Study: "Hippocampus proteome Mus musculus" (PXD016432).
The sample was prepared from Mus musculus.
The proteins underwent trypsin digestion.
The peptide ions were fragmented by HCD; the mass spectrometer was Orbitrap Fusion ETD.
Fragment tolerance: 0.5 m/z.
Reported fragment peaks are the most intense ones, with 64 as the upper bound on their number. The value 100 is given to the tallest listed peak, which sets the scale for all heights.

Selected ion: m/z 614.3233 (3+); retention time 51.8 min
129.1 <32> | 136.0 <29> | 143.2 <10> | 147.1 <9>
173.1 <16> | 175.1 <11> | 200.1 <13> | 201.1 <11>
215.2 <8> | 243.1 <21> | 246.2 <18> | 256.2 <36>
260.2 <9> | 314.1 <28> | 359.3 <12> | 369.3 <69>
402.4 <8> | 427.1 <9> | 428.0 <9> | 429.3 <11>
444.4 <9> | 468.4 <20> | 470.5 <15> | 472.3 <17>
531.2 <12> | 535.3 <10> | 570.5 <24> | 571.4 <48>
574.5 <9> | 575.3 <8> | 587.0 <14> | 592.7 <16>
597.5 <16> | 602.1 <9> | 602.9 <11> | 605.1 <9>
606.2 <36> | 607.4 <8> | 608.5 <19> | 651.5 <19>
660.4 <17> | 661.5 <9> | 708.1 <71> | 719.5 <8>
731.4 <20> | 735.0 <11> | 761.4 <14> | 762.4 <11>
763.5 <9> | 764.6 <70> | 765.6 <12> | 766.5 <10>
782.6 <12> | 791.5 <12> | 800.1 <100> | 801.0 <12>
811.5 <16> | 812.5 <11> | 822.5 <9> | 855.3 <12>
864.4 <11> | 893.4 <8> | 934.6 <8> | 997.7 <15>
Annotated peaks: 175.1 y1; 402.4 y3; 531.2 y4; 660.4 y5; 731.4 y6; 587.0 y10^2; 651.5 y11^2; 708.1 y12^2; 764.6 y13^2; 800.1 y14^2; 864.4 y15^2; 243.1 b2; 314.1 b3; 427.1 b4; 608.5 precursor-H2O^3; 661.5 y5+i
Leading candidate: [+43.0058]-AQALLERDGLAEEVQR (85%); or none of these (15%)
Modifications: carbamylation on the N-terminus; Chemical formula: C76H129N25O28; Calculated mass: 1839.9439 Da; Precursor error: +2.3 ppm; Share of listed intensity explained: 37%; Protein: Alpha-internexin (Ina, P46660); Protein positions: 162-177; Species: Mus musculus; Neutral mass: 1839.948 Da